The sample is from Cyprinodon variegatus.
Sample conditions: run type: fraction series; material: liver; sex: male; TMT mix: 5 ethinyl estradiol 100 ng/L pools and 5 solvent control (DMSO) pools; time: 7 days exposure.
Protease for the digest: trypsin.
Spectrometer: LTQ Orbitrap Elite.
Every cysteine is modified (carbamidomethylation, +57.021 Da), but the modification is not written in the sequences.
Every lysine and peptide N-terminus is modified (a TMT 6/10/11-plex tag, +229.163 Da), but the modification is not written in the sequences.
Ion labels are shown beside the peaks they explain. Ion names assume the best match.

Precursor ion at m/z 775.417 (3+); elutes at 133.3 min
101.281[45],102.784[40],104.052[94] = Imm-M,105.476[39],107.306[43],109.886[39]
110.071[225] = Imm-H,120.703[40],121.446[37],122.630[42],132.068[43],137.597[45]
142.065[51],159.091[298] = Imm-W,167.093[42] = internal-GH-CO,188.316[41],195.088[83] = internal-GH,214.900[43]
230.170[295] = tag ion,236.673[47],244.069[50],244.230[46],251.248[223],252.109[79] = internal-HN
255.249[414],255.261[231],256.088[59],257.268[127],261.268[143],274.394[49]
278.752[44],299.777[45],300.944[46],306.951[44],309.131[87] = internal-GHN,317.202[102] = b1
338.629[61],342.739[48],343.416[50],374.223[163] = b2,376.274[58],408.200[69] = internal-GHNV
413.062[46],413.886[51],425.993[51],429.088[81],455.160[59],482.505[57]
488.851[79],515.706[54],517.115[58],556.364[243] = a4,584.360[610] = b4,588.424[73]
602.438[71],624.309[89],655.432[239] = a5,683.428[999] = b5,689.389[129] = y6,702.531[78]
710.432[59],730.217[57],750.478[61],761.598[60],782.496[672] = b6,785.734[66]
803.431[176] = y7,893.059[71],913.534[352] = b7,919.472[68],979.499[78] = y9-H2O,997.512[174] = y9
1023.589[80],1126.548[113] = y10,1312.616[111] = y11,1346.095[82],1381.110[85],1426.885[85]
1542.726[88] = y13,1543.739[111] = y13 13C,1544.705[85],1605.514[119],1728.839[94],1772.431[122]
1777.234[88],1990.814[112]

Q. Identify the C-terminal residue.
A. Arginine (R)

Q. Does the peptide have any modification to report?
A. Nope.

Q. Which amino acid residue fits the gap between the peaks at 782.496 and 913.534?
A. Gap 131.038: methionine (M), residue mass 131.040.

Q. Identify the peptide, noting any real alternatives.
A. SGPLVVMVWEGHNVVQTSR (99%)

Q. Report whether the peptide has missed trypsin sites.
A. No.